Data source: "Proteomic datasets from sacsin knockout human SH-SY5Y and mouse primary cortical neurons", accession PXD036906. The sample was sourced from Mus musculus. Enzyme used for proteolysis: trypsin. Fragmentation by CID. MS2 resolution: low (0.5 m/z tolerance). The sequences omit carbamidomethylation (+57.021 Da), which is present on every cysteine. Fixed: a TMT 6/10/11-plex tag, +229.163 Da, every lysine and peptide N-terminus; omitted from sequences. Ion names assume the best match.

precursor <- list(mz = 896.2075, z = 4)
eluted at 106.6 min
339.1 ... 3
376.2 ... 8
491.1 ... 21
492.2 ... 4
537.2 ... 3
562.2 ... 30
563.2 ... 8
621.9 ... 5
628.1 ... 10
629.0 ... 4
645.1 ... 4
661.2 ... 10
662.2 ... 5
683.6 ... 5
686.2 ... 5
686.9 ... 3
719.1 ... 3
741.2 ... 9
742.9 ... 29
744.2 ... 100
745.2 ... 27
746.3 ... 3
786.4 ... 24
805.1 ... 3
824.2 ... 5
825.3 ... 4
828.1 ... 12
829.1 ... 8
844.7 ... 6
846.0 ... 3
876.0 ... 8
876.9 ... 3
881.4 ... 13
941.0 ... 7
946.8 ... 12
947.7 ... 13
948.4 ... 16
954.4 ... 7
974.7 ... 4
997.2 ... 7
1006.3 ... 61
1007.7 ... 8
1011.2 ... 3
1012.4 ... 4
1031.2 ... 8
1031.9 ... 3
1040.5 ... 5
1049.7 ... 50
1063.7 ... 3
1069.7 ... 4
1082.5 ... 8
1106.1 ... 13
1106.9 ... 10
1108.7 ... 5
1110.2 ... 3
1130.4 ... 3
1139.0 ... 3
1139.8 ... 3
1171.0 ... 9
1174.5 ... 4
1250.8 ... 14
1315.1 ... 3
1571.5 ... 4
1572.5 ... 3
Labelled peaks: 744.2 [b5], 1006.3 [y17²⁺], 1049.7 [y18²⁺], 562.2 [y3], 742.9 [b11²⁺], 745.2 [b5 M+1], 786.4 [b12²⁺], 491.1 [y2], 1250.8 [y21²⁺], 881.4 [y6], 1106.1 [y19²⁺], 947.7 [b15²⁺], 628.1 [b4-NH3], 661.2 [y4], 1171.0 [y20²⁺], 376.2 [y1], 1082.5 [b8], 563.2 [y3 M+1], 954.4 [b7], 662.2 [y4 M+1], 1108.7 [b18²⁺], 1040.5 [y18-H2O²⁺], 629.0 [b4-NH3 M+1], 492.2 [y2 M+1], 645.1 [b4], 1315.1 [y22²⁺]
First choice: DANDVPIQCEISPLISYAGEGLEGYVADK
Confidence: 99%
Modifications: only the fixed ones
Precursor error: -0.1 ppm
Intensity explained: 71%
Species: Mus musculus
Order not fixed by the main ion series: D1-D4, P6-I7, P13-I15, S16-A18, G19-E23, G24-Y25